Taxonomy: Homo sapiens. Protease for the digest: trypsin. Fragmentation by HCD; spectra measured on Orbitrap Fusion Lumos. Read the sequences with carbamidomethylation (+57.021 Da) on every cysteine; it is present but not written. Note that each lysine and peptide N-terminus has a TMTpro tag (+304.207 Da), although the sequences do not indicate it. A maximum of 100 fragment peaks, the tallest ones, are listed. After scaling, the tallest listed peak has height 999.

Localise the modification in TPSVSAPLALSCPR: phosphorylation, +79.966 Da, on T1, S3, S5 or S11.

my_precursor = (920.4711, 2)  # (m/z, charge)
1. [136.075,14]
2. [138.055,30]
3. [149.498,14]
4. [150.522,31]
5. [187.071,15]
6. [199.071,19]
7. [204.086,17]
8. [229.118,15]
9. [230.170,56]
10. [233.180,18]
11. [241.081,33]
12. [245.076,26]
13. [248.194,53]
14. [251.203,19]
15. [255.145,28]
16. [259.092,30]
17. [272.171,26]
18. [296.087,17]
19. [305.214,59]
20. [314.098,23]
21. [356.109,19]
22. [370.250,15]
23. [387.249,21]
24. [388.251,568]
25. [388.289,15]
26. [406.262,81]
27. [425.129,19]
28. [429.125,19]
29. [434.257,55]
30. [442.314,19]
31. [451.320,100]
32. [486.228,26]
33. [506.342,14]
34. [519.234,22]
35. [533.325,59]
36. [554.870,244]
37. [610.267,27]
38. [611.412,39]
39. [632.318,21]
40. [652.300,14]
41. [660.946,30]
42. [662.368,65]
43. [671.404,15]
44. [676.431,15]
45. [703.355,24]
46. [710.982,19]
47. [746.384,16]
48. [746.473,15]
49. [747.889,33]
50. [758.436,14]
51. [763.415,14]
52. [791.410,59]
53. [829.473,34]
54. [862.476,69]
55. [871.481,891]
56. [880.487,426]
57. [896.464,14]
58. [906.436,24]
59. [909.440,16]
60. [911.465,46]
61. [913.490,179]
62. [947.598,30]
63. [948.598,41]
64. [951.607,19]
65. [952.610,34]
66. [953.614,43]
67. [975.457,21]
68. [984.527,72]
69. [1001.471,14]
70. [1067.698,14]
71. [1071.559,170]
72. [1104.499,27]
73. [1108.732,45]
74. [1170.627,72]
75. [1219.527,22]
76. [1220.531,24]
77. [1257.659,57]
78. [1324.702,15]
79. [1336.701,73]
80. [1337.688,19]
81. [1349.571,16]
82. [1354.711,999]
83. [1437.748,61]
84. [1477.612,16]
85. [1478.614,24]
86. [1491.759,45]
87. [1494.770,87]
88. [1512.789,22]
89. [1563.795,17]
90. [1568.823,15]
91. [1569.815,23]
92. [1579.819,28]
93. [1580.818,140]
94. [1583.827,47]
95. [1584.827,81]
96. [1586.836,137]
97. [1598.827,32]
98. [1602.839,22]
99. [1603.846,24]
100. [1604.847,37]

The site is T1, and the peptide is written T[+79.9663]PSVSAPLALSCPR. Localization to T1 is in line with b1 at 486.228, y12 at 1257.659 and y13 at 1354.711; localization to S3 is not. Ion evidence (y10 at 1071.559, y11 at 1170.627 and y13 at 1354.711) fits T1, not S5. For y8 at 913.490, y10 at 1071.559 and y13 at 1354.711, T1 gives a match and placement on S11 gives none.

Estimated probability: 99%
Ion assignments: 1354.711 (y13), 871.481 (prec-H3PO4 2+), 913.490 (y8), 1071.559 (y10), 1336.701 (y13-H2O), 1170.627 (y11), 984.527 (y9), 305.214 (cleaved tag), 1257.659 (y12), 911.465 (prec-H2O 2+), 829.473 (b6-H3PO4), 255.145 (y2-NH3), 272.171 (y2), 486.228 (b1), 703.355 (y6), 519.234 (y4), 632.318 (y5), 1337.688 (y13-NH3), 909.440 (b6-H2O), 671.404 (b4-H3PO4), 652.300 (b3-H2O), 758.436 (b5-H3PO4), 896.464 (y8-NH3)